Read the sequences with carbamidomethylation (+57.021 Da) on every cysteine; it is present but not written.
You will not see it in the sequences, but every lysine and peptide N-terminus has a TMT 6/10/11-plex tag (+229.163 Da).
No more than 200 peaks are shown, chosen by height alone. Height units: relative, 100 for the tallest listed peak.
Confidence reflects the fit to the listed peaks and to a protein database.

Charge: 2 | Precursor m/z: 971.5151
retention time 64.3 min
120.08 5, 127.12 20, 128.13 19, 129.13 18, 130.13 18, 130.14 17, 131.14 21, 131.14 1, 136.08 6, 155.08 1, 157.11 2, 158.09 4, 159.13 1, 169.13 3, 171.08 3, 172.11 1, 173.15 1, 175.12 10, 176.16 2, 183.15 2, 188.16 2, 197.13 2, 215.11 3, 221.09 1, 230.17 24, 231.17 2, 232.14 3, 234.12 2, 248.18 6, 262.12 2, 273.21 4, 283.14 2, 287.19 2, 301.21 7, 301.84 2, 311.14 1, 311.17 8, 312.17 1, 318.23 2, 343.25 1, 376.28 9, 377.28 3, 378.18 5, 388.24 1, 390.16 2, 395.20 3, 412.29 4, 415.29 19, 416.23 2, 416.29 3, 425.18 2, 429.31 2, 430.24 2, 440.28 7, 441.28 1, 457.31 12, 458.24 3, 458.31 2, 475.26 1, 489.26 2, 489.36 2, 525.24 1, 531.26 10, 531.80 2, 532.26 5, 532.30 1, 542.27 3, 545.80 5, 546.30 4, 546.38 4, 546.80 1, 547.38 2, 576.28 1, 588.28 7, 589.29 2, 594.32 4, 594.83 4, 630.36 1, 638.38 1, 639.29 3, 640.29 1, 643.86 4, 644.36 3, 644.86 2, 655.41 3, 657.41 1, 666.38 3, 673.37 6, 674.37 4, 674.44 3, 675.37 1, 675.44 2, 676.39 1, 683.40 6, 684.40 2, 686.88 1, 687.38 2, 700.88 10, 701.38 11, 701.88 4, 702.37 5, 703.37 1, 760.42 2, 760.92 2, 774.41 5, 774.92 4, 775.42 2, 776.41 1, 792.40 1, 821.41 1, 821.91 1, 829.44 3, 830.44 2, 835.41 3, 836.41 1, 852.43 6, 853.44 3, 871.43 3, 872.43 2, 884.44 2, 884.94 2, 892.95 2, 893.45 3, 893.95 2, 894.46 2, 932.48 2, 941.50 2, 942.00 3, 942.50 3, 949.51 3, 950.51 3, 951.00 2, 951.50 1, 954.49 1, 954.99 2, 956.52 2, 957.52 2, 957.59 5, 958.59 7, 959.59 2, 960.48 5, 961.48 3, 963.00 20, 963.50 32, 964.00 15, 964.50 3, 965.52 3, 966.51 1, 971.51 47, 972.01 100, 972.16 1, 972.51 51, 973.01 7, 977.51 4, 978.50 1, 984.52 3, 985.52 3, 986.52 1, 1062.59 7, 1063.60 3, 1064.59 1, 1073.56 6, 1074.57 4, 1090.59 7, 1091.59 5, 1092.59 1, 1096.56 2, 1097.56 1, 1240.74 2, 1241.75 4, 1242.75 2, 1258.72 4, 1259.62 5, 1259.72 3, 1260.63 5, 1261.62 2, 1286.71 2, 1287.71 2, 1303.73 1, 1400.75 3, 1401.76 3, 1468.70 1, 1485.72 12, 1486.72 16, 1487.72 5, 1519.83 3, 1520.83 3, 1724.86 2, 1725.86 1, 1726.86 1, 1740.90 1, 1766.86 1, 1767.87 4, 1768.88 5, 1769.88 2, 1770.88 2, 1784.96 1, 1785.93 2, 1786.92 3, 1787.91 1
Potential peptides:
#1 ARPEYMLPVNFYGR (confident)
Precursor mass error: +1.2 ppm
Intensity explained: 75%
Cleavages seen: 12 of 13
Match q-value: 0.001
Fragment assignments: 120.08 is imm. F; 127.12 is reporter ion; 128.13 is reporter ion; 129.13 is reporter ion; 130.13 is reporter ion; 130.14 is reporter ion; 131.14 is reporter ion; 131.14 is reporter ion; 136.08 is imm. Y; 157.11 is y1-H2O+; 158.09 is y1-NH3+; 169.13 is int(PV-CO); 175.12 is y1+; 197.13 is int(PV); 215.11 is y2-NH3+; 221.09 is int(YG); 230.17 is intact tag; 231.17 is intact tag 13C; 232.14 is y2+; 234.12 is int(NF-CO); 262.12 is int(NF); 273.21 is a1+; 283.14 is int(FY-CO); 301.21 is b1+; 311.14 is int(FY); 311.17 is int(PVN); 312.17 is int(PVN) 13C; 378.18 is y3-NH3+; 390.16 is int(PEY); 395.20 is y3+; 425.18 is int(NFY); 429.31 is a2+; 440.28 is b2-NH3+; 441.28 is b2-NH3+ 13C; 457.31 is b2+; 458.24 is int(PVNF); 458.31 is b2+ 13C; 525.24 is y4-NH3+; 542.27 is y4+; 545.80 is b7++; 546.30 is b7++ 13C; 546.80 is b7++ 13C2; 594.32 is b8++; 594.83 is b8++ 13C; 639.29 is y5-NH3+; 640.29 is y5-NH3+ 13C; 643.86 is b9++; 644.36 is b9++ 13C; 644.86 is b9++ 13C2; 655.41 is a4+; 666.38 is b4-NH3+; 683.40 is b4+; 684.40 is b4+ 13C; 700.88 is b10++; 701.38 is b10++ 13C; 701.88 is b10++ 13C2; 774.41 is b11++; 774.92 is b11++ 13C; 775.42 is b11++ 13C2; 821.41 is y13++; 821.91 is y13++ 13C; 829.44 is b5-NH3+; 830.44 is b5-NH3+ 13C; 835.41 is y7-NH3+; 836.41 is y7-NH3+ 13C; 852.43 is y7+; 853.44 is y7+ 13C; 949.51 is a6+; 950.51 is a6+ 13C; 960.48 is b6-NH3+; 961.48 is b6-NH3+ 13C; 963.00 is prec-NH3++; 963.50 is prec-NH3++ 13C; 964.00 is prec-NH3++ 13C2; 964.50 is prec-NH3++ 13C3; 965.52 is y8+; 966.51 is y8+ 13C; 971.51 is prec++; 972.01 is prec++ 13C; 972.51 is prec++ 13C2; 973.01 is prec++ 13C3; 977.51 is b6+; 978.50 is b6+ 13C; 1062.59 is a7+; 1063.60 is a7+ 13C; 1064.59 is a7+ 13C2; 1073.56 is b7-NH3+; 1074.57 is b7-NH3+ 13C; 1090.59 is b7+; 1091.59 is b7+ 13C; 1092.59 is b7+ 13C2; 1096.56 is y9+; 1097.56 is y9+ 13C; 1258.72 is a9+; 1259.62 is y10+; 1259.72 is a9+ 13C; 1260.63 is y10+ 13C; 1261.62 is y10+ 13C2; 1286.71 is b9+; 1287.71 is b9+ 13C; 1400.75 is b10+; 1401.76 is b10+ 13C; 1468.70 is y12-NH3+; 1485.72 is y12+; 1486.72 is y12+ 13C; 1487.72 is y12+ 13C2

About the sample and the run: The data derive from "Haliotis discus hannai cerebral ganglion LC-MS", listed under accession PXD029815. The sample was taken from Haliotis discus hannai. Recorded for this sample: run type: fraction series; material: cerebral ganglion; time of day: 00:00 (group D) and 12:00 (group L) mixed in TMT set. The digest was prepared with trypsin. Fragment spectra were generated by HCD and measured on LTQ FT.